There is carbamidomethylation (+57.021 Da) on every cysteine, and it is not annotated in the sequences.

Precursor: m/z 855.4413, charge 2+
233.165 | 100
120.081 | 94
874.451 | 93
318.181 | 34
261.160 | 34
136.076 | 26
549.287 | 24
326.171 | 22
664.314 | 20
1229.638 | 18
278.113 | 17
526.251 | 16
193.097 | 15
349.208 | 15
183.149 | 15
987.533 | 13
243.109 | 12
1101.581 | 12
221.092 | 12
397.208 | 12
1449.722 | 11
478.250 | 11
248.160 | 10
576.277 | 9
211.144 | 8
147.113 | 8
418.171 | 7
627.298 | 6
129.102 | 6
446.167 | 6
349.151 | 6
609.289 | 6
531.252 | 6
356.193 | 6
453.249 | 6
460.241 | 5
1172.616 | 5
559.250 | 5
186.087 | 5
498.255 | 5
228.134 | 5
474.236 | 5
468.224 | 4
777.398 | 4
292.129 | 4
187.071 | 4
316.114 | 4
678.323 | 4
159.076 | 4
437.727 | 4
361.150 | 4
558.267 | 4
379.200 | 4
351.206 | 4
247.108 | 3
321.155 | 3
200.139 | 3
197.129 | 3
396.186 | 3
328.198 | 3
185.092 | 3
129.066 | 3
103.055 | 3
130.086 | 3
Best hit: FIGYGANLPIDAETTK [very high, 99%]
Elemental formula: C78H120N18O25
Theoretical neutral mass: 1708.8672 Da
Error: +0.5 ppm
Explained intensity: 88%
Backbone bonds with an ion: 14 of 15
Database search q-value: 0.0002
Observed mass: 1708.868 Da
Interpreted peaks: {"y1": 147.11, "y2": 248.16, "y3": 349.21, "y4": 478.25, "y5": 549.29, "y6": 664.31, "y7": 777.40, "y8": 874.45, "y8^2+": 437.73, "y9": 987.53, "y10": 1101.58, "y11": 1172.62, "y12": 1229.64, "y14": 1449.72, "b2": 261.16, "b3": 318.18, "y1-H2O": 129.10, "y1-NH3": 130.09, "y4-H2O": 460.24, "a2": 233.17, "int(GA)": 129.07, "int(DA-CO)": 159.08, "int(LP-CO)": 183.15, "int(AN)": 186.09, "int(DA)": 187.07, "int(GY-CO)": 193.10, "int(NL-CO)": 200.14, "int(LP)": 211.14, "int(GY)": 221.09, "int(NL)": 228.13, "int(GAN)": 243.11, "int(GYG)": 278.11, "int(YGA)": 292.13, "int(DAE)": 316.11, "int(PID)": 326.17, "int(GYGA)": 349.15, "int(GANL)": 356.19, "int(PIDA)": 397.21, "int(PIDAE)": 526.25, "int(PIDAET)": 627.30, "F immonium": 120.08, "Y immonium": 136.08}

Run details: The sample was prepared from Synechococcus elongatus PCC 7942 = FACHB-805. The digestion used trypsin. Acquired on Q Exactive.